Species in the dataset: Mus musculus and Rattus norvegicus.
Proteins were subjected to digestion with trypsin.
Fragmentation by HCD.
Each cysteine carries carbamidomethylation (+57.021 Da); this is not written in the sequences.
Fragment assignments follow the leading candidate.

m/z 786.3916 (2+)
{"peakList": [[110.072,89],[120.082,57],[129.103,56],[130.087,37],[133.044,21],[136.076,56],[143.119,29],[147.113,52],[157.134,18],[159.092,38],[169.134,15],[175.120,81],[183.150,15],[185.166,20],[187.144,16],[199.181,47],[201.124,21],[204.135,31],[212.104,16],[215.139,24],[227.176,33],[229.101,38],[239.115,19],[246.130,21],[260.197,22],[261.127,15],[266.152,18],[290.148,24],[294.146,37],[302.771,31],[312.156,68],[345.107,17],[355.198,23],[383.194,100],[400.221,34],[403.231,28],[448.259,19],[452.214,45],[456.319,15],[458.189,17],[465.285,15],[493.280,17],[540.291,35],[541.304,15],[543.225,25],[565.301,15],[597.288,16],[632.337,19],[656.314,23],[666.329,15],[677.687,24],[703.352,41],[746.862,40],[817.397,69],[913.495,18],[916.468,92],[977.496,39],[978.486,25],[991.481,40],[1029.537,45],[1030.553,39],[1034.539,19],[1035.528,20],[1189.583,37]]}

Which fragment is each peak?
Imm-H = 110.072, Imm-C(cam) = 133.044, Imm-Y = 136.076, y1+ = 175.120, int. SL = 201.124, y2+ = 290.148, b3-H2O+ = 294.146, b3+ = 312.156, a4+ = 355.198, b4+ = 383.194, y3+ = 403.231, y4+ = 540.291, b5+ = 543.225, b6+ = 656.314, y5+ = 703.352, y6+ = 817.397, y7+ = 916.468, y9+ = 1189.583

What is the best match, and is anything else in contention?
{"[-17.0265]-QSLACIVNYHLDR": "99%"}